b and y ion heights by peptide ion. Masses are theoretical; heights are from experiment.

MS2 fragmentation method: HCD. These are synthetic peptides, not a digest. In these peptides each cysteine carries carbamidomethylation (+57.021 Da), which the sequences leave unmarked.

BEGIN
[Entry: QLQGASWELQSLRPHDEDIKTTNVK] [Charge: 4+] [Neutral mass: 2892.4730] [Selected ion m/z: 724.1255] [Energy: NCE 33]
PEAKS
147.113(86%) (y1)
242.150(91%) (b2)
246.181(27%) (y2)
360.224(27%) (y3)
370.208(27%) (b3)
402.253(32%) (y7^2+)
461.272(32%) (y4)
524.288(27%) (y9^2+)
562.320(73%) (y5)
581.801(18%) (y10^2+)
627.666(27%) (y16^3+)
659.326(23%) (b17^3+)
665.360(18%) (y17^3+)
690.414(32%) (y6)
698.857(32%) (y12^2+)
708.375(32%) (y18^3+)
770.401(32%) (y19^3+)
776.908(23%) (y13^2+)
799.412(23%) (y20^3+)
803.499(23%) (y7)
833.450(50%) (y14^2+)
876.966(100%) (y15^2+)
923.963(14%) (b16^2+)
940.995(100%) (y16^2+)
988.485(18%) (b17^2+)
997.537(100%) (y17^2+)
1047.568(41%) (y9)
1062.058(91%) (y18^2+)
1155.098(27%) (y19^2+)
1162.595(23%) (y10)
1198.614(18%) (y20^2+)
1262.643(18%) (y22^2+)
1396.707(27%) (y12)
END

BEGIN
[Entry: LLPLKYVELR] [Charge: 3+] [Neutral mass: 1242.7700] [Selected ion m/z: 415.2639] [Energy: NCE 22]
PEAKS
227.175(11%) (b2)
288.203(3%) (y2)
404.240(4%) (y6^2+)
417.246(1%) (y3)
460.782(3%) (y7^2+)
509.308(100%) (y8^2+)
516.314(2%) (y4)
565.850(3%) (y9^2+)
679.377(7%) (y5)
807.472(6%) (y6)
920.556(1%) (y7)
END

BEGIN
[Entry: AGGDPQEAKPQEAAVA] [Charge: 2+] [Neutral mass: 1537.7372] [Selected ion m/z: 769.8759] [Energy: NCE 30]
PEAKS
129.066(17%) (b2)
186.087(13%) (b3)
189.123(56%) (y2)
301.114(100%) (b4)
398.167(13%) (b5)
604.781(15%) (b12^2+)
619.822(39%) (y12^2+)
640.299(72%) (b13^2+)
655.268(45%) (b7)
675.818(93%) (b14^2+)
685.352(16%) (y7)
725.352(21%) (b15^2+)
726.305(67%) (b8)
813.446(16%) (y8)
854.400(30%) (b9)
884.484(19%) (y9)
1238.638(22%) (y12)
1279.591(13%) (b13)
1350.628(30%) (b14)
END

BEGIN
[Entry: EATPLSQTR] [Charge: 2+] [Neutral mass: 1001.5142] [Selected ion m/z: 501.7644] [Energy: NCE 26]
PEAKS
175.119(2%) (y1)
201.087(14%) (b2)
276.167(4%) (y2)
302.135(11%) (b3)
351.201(100%) (y6^2+)
401.725(29%) (y7^2+)
404.225(6%) (y3)
491.257(35%) (y4)
604.341(13%) (y5)
701.394(98%) (y6)
802.442(12%) (y7)
END

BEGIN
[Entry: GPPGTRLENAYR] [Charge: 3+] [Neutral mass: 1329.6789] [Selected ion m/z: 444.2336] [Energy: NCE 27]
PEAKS
155.081(7%) (b2)
175.119(1%) (y1)
540.283(7%) (y9^2+)
588.810(100%) (y10^2+)
END

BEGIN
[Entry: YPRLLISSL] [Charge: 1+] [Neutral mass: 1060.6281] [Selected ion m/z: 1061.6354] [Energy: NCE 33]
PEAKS
261.123(12%) (b2)
417.224(100%) (b3)
530.309(33%) (b4)
643.393(38%) (b5)
756.477(38%) (b6)
801.519(94%) (y7)
843.509(30%) (b7)
898.572(39%) (y8)
930.541(62%) (b8)
END

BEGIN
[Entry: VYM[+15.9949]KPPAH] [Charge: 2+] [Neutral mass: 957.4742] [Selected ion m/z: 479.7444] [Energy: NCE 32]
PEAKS
156.077(55%) (y1)
263.139(15%) (b2)
324.167(13%) (y3)
348.679(20%) (y6^2+)
410.174(9%) (b3)
421.219(100%) (y4)
430.210(40%) (y7^2+)
549.314(31%) (y5)
696.350(30%) (y6)
END

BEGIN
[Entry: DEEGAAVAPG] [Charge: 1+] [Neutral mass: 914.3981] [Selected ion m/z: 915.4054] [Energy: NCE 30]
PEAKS
173.092(27%) (y2)
244.129(13%) (y3)
245.077(21%) (b2)
374.119(16%) (b3)
431.141(18%) (b4)
502.178(40%) (b5)
573.215(100%) (b6)
672.284(39%) (b7)
743.321(10%) (b8)
END

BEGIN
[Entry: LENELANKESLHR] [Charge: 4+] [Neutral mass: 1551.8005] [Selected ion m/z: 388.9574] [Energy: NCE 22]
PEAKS
156.593(3%) (y2^2+)
175.119(6%) (y1)
243.134(27%) (b2)
256.651(4%) (y4^2+)
312.178(15%) (y2)
318.842(5%) (y8^3+)
321.172(1%) (y5^2+)
356.537(12%) (y9^3+)
357.177(7%) (b3)
385.219(10%) (y6^2+)
399.551(1%) (y10^3+)
425.262(8%) (y3)
437.565(60%) (y11^3+)
442.241(32%) (y7^2+)
460.237(1%) (b12^3+)
477.759(100%) (y8^2+)
480.579(33%) (y12^3+)
486.219(20%) (b4)
512.294(13%) (y4)
534.301(69%) (y9^2+)
564.780(1%) (b10^2+)
598.823(27%) (y10^2+)
641.337(12%) (y5)
655.844(4%) (y11^2+)
769.432(1%) (y6)
END

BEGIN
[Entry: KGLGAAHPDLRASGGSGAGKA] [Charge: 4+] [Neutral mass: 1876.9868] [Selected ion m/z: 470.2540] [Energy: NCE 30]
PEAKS
186.124(36%) (b2)
218.150(11%) (y2)
275.171(5%) (y3)
318.185(29%) (b7^2+)
403.230(4%) (y5)
415.218(78%) (y14^3+)
424.225(16%) (b9^2+)
460.904(5%) (y15^3+)
498.303(35%) (b6)
511.602(35%) (b17^3+)
516.283(56%) (y12^2+)
527.269(24%) (y18^3+)
535.281(58%) (b18^3+)
554.289(51%) (b19^3+)
564.964(20%) (y19^3+)
573.797(13%) (y13^2+)
583.971(80%) (y20^3+)
622.323(100%) (y14^2+)
635.362(31%) (b7)
690.853(9%) (y15^2+)
691.337(5%) (y9)
726.371(5%) (y16^2+)
766.900(62%) (b17^2+)
790.400(7%) (y18^2+)
END